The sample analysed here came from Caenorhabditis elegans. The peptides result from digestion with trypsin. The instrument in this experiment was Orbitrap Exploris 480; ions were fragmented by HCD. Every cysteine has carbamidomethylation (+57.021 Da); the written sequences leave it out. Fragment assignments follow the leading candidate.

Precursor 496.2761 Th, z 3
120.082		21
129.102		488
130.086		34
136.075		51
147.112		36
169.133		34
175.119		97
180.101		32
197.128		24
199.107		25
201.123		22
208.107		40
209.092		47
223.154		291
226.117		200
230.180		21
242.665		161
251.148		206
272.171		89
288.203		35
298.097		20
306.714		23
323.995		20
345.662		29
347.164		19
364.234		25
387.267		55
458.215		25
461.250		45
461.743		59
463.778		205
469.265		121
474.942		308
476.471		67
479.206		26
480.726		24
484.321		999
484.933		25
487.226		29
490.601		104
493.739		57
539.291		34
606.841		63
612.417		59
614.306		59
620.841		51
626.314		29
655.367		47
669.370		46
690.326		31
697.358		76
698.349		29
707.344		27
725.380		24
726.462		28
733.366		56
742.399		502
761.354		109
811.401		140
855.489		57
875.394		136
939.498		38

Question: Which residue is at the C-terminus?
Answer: It is arginine (R).

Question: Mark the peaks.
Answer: 484.321: y4+, 474.942: precursor-CH4SO+++, 242.665: y4++, 811.401: b8-CH4SO+, 875.394: b8+, 761.354: b7+, 490.601: precursor-NH3+++, 175.119: y1+, 697.358: b7-CH4SO+, 612.417: y5+, 493.739: b9-NH3++, 733.366: a7+, 387.267: y3+, 939.498: b9-CH4SO+, 288.203: y2+, 539.291: b5-CH4SO+, 690.326: b6+, 345.662: b6++, 726.462: y6+, 197.128: b2-CH4SO+, 306.714: y5++

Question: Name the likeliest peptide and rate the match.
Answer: IM[Oxidation]RGESANKPVLR
Estimated confidence: 0.99

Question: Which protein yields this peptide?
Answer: Kinesin motor domain-containing protein (klp-18, G5EBX0), residues 914 to 926 (shared; other genes: 1).